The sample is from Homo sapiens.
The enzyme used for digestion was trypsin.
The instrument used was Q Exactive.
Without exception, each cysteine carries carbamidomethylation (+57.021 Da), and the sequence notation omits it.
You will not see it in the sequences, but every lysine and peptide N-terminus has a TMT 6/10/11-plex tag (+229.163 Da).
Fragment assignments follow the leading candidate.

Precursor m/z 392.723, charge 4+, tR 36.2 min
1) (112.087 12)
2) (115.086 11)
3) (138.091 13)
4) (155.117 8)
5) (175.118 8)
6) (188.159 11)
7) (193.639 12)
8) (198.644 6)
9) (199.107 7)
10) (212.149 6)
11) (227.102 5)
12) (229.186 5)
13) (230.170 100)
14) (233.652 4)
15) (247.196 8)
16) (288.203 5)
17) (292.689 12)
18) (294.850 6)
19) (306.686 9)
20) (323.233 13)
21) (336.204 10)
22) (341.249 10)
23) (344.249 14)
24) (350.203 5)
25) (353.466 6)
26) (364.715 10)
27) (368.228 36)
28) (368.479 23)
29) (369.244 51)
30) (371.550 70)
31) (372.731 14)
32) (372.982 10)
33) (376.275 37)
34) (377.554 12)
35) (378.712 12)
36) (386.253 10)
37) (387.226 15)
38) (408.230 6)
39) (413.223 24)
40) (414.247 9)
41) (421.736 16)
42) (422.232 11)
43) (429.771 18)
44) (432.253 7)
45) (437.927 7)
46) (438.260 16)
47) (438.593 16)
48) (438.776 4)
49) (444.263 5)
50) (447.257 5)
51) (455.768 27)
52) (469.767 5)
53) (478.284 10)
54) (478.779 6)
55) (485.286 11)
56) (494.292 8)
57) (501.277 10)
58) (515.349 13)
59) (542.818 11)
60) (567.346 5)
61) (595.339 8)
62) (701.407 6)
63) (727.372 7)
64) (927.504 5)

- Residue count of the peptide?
  9 amino acid residues.

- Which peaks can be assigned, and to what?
  112.087 -> imm(R-NH3); 193.639 -> b1(2+); 230.170 -> intact tag; 233.652 -> b2-NH3(2+); 306.686 -> b3(2+); 323.233 -> y3(2+); 350.203 -> b4(2+); 368.228 -> p-H3PO4(4+); 368.479 -> p-H3PO4(4+)+i; 376.275 -> y1; 378.712 -> b5(2+); 386.253 -> y5-H3PO4(2+); 413.223 -> b6-H3PO4(2+); 429.771 -> y6-H3PO4(2+); 469.767 -> b7-H3PO4(2+); 494.292 -> y7-H3PO4(2+); 515.349 -> y2-NH3; 542.818 -> y8-H3PO4(2+); 595.339 -> b3-NH3

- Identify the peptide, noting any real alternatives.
  RPESGS[+79.9663]IRK
Confidence: 99%